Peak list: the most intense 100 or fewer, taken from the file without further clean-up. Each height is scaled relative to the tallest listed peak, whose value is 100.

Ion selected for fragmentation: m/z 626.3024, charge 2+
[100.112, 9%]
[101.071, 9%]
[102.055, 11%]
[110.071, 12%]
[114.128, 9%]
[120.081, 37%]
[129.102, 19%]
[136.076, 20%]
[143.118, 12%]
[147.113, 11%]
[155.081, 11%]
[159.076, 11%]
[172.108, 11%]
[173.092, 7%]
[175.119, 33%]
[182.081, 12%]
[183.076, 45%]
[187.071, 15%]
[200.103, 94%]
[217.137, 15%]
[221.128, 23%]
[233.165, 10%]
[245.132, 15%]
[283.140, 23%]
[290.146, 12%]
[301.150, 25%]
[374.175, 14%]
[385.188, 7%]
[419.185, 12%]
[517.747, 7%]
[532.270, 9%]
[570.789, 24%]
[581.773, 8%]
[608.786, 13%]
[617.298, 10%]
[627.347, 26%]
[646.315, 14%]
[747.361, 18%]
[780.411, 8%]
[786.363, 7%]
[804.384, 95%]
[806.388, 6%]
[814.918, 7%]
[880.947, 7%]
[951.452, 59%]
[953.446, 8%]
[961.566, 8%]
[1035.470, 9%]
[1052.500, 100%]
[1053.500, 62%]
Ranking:
1. AQTFGTNLEDR - 99%
Monoisotopic mass: 1250.5891 Da
Precursor error: +0.9 ppm
Intensity explained: 68%
Bonds covered: 9 of 10
Protein's organism: Mus musculus
Observed mass: 1250.590 Da
Peak assignments: 101.071 [immonium Q] | 102.055 [immonium E] | 120.081 [immonium F] | 159.076 [internal GT] | 172.108 [a2] | 175.119 [y1] | 183.076 [b2-NH3] | 200.103 [b2] | 283.140 [b3-H2O] | 290.146 [y2] | 301.150 [b3] | 419.185 [y3] | 517.747 [y9-H2O^2+] | 532.270 [y4] | 581.773 [y10-H2O^2+] | 617.298 [p-H2O^2+] | 646.315 [y5] | 747.361 [y6] | 804.384 [y7] | 951.452 [y8] | 1035.470 [y9-NH3] | 1052.500 [y9] | 1053.500 [y9 M+1]

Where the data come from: Derived from Mus musculus. Experimental condition: material: brain. The digestion used trypsin. MS instrument: Q Exactive.